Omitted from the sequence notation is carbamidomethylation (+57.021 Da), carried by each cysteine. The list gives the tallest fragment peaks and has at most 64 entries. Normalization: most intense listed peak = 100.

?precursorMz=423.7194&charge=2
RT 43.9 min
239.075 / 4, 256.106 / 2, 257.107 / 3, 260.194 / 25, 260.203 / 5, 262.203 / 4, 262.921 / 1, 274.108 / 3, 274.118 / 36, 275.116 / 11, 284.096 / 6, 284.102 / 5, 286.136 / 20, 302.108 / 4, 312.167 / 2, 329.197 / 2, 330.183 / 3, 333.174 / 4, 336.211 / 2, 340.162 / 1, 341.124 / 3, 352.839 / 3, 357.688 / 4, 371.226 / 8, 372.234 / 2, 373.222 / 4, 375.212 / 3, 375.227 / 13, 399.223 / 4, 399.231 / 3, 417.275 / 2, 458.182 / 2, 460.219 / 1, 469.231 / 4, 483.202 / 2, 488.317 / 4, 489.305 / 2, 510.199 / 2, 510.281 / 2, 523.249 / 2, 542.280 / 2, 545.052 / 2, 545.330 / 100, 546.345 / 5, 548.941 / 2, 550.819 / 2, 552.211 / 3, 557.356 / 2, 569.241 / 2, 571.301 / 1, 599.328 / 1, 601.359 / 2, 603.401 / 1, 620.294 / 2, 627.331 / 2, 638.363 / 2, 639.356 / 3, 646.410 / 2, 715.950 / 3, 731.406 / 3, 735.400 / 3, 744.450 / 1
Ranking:
- DWGIDIK	near certain
Theoretical neutral mass: 845.4283 Da
Matched intensity: 56%
Bonds covered: 5 of 6
Protein: Stomatin (NEF87_001005, A0ABY6HMU4)
Residues: 157-163
Measured neutral mass: 845.424 Da
Order taken from the database: I6-K7
Peak labels: 260.194 y_2, 375.227 y_3, 488.317 y_4, 545.330 y_5, 731.406 y_6, 302.108 b_2, 357.688 y_6-17^2+, 284.102 b_2-18, 341.124 b_3-18, 569.241 b_5-18, 274.118 a_2, 399.223 internal-GIDI

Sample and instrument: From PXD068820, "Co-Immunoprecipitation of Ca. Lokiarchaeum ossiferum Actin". Derived from Candidatus Lokiarchaeum ossiferum. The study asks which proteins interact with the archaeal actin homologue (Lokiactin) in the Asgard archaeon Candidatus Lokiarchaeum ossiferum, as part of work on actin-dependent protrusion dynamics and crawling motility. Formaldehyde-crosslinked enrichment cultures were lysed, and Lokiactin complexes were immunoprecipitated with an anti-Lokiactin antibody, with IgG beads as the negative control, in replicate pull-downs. The digest was prepared with trypsin. What were the spectra measured on? timsTOF HT.